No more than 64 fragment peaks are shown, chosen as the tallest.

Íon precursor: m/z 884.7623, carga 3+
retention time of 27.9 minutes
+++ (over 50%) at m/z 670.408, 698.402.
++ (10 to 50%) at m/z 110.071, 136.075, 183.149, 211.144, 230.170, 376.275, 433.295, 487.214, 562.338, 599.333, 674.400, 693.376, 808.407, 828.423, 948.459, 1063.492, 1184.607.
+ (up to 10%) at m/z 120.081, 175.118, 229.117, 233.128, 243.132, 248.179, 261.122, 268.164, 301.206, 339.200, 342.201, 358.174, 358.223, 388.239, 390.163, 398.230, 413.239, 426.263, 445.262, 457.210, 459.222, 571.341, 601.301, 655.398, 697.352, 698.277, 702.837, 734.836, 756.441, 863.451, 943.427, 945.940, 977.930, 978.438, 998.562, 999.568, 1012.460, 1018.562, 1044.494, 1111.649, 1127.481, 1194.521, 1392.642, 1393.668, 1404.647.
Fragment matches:
- y1, 376.275
- y2, 433.295
- y3, 562.338
- y4, 693.376
- y5, 808.407
- y7, 1012.460
- y8, 1127.481
- y11++, 734.836
- y15++, 977.930
- b1, 301.206
- b2, 388.239
- b3, 445.262
- b5, 599.333
- b6, 698.402
- b10, 1184.607
- y7-CH4SO, 948.459
- y8-CH4SO, 1063.492
- y9-CH4SO, 1194.521
- y11-CH4SO++, 702.837
- y15-CH4SO++, 945.940
- a5, 571.341
- a6, 670.408
- int. PPY, 358.174
- int. PYE, 390.163
- int. PLMD, 457.210
- int. PPYE, 487.214
- int. PPYEPL, 697.352
- imm. Y, 136.075
- intact tag, 230.170
- y15++ isotope, 978.438
Top hit: [TMT6plex]-ASGPGVPPYEPLMDGM[Oxidation]DMEGK[TMT6plex] [98%]
Modified residues: a TMT 6/10/11-plex tag on the N-terminus, oxidation on M16 and a TMT 6/10/11-plex tag on K21
Error: -1.4 ppm
Matched intensity: 67%
Protein's organism: Gallus gallus

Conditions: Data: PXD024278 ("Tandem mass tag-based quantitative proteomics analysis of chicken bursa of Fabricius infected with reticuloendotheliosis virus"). This sample is of Gallus gallus origin. Experimental condition: strain: specific-pathogen-free chicken; material: bursa of Fabricius; fraction: 5. The digest was prepared with trypsin. Note that the data were acquired on Q Exactive Plus with HCD fragmentation.